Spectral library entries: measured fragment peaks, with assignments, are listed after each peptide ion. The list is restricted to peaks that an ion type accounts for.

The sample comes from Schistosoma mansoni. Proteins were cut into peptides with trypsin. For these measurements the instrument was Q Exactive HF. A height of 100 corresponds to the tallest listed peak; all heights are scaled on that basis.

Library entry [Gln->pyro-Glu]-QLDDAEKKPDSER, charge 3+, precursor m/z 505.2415
112.0870 Th / 1 imm. R-NH3
158.0924 Th / 1 y1-NH3
175.1186 Th / 9 y1
185.0551 Th / 4 internal-DS-H2O
187.0713 Th / 2 internal-DA
197.1280 Th / 43 a2
201.0869 Th / 2 internal-AE
203.0661 Th / 3 internal-DS
213.0865 Th / 1 internal-PD
225.1229 Th / 10 b2
231.0606 Th / 8 internal-DD
240.1339 Th / 11 internal-EK-H2O
257.1966 Th / 6 internal-KK
258.1449 Th / 4 internal-EK
302.0986 Th / 4 internal-DDA
302.1391 Th / 2 y5(2+)
340.1494 Th / 6 b3
386.2406 Th / 1 internal-EKK
391.1924 Th / 28 y3
437.1666 Th / 3 b4-H2O
455.1763 Th / 12 b4
485.7508 Th / 1 y8-H2O(2+)
526.2139 Th / 2 b5
585.2615 Th / 1 y5-H2O
586.2490 Th / 1 y5-NH3
603.2720 Th / 100 y5
731.3661 Th / 25 y6
859.4585 Th / 10 y7
911.4432 Th / 2 b8
988.5033 Th / 3 y8
1174.5618 Th / 2 y10
1289.5940 Th / 7 y11
Confidence in the match: 0.99

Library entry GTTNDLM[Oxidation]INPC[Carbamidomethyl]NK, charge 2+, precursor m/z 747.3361
129.1021 Th / 40 y1-H2O
130.0862 Th / 18 y1-NH3
133.0425 Th / 6 imm. C(cam)
147.1123 Th / 37 y1
242.1133 Th / 7 b3-H2O
261.1553 Th / 9 y2
421.1847 Th / 13 y3
518.2383 Th / 100 y4
584.2693 Th / 9 b6-H2O
632.2783 Th / 29 y5
745.3657 Th / 12 y6
828.4033 Th / 15 y7-CH4SO
892.3977 Th / 17 y7
941.4823 Th / 16 y8-CH4SO
Confidence in the match: 0.99

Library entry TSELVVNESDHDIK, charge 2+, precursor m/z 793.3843
110.0712 Th / 3 imm. H
129.1019 Th / 19 y1-H2O
130.0859 Th / 3 y1-NH3
147.1124 Th / 13 y1
161.0916 Th / 7 a2
171.0757 Th / 24 b2-H2O
185.1647 Th / 3 internal-LV-CO
189.0865 Th / 19 b2
199.0710 Th / 3 internal-SE-H2O
213.1593 Th / 4 internal-LV
215.1388 Th / 7 internal-EL-CO
217.0811 Th / 5 internal-SE
225.1229 Th / 3 internal-EL-H2O
243.1332 Th / 6 internal-EL
244.0923 Th / 5 internal-NE
253.0926 Th / 7 internal-DH
260.1965 Th / 15 y2
300.1186 Th / 45 b3-H2O
318.1285 Th / 50 b3
330.1658 Th / 7 internal-SEL
366.1760 Th / 5 internal-HDI
375.2249 Th / 3 y3
403.2173 Th / 6 a4
413.2022 Th / 14 b4-H2O
429.2329 Th / 5 internal-SELV
431.2119 Th / 30 b4
494.2644 Th / 4 y4-H2O
512.2797 Th / 25 y4
530.2784 Th / 6 b5
714.3422 Th / 11 y6
825.3740 Th / 6 y7-H2O
843.3845 Th / 17 y7
939.4142 Th / 5 y8-H2O
940.4036 Th / 9 y8-NH3
957.4248 Th / 93 y8
1038.4761 Th / 6 y9-H2O
1056.4933 Th / 100 y9
1155.5576 Th / 41 y10
1268.6487 Th / 17 y11
1326.5840 Th / 9 b12
Confidence in the match: 0.99

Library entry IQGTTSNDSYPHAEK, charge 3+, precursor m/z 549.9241
129.1022 Th / 8 y1-H2O
130.0859 Th / 9 y1-NH3
136.0755 Th / 23 imm. Y
141.0656 Th / 3 internal-GT-H2O
147.1127 Th / 10 y1
159.0759 Th / 4 internal-GT
161.0917 Th / 2 internal-TS-CO
171.0760 Th / 3 internal-TS-H2O
186.0868 Th / 2 internal-QG
189.0873 Th / 2 internal-TS
202.0814 Th / 3 internal-SN
207.1236 Th / 3 internal-PH-CO
209.1022 Th / 6 internal-HA
225.1228 Th / 9 b2-NH3
235.1182 Th / 20 internal-PH
242.1494 Th / 13 b2
258.1446 Th / 3 y2-H2O
276.1549 Th / 4 y2
287.1335 Th / 1 internal-QGT
291.1543 Th / 2 y5(2+)
299.0986 Th / 2 internal-SND-H2O
299.1713 Th / 2 b3
306.1550 Th / 6 internal-PHA
317.1085 Th / 5 internal-SND
347.1910 Th / 19 y3
400.2181 Th / 2 b4
404.1409 Th / 1 internal-SNDS
435.1974 Th / 11 internal-PHAE
484.2512 Th / 16 y4
563.2943 Th / 8 y5-H2O
581.3031 Th / 100 y5
726.3565 Th / 3 y6-H2O
744.3631 Th / 15 y6
831.3956 Th / 25 y7
928.4165 Th / 2 y8-H2O
946.4239 Th / 24 y8
1043.4446 Th / 2 y9-NH3
1060.4635 Th / 18 y9
1147.4994 Th / 26 y10
Confidence in the match: 0.99

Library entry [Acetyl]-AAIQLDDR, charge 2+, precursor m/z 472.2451
84.0449 Th / 3 imm. Q-NH3
86.0968 Th / 100 imm. L/I
101.0710 Th / 2 imm. Q
157.1331 Th / 6 internal-AI-CO
158.0924 Th / 1 y1-NH3
175.1187 Th / 12 y1
185.0920 Th / 4 b2
185.1284 Th / 1 internal-AI
242.1497 Th / 3 internal-IQ
290.1448 Th / 15 y2
298.1766 Th / 1 b3
405.1726 Th / 5 y3
518.2565 Th / 8 y4
628.3063 Th / 4 y5-H2O
629.2913 Th / 9 y5-NH3
646.3145 Th / 20 y5
759.3978 Th / 2 y6
Confidence in the match: 0.99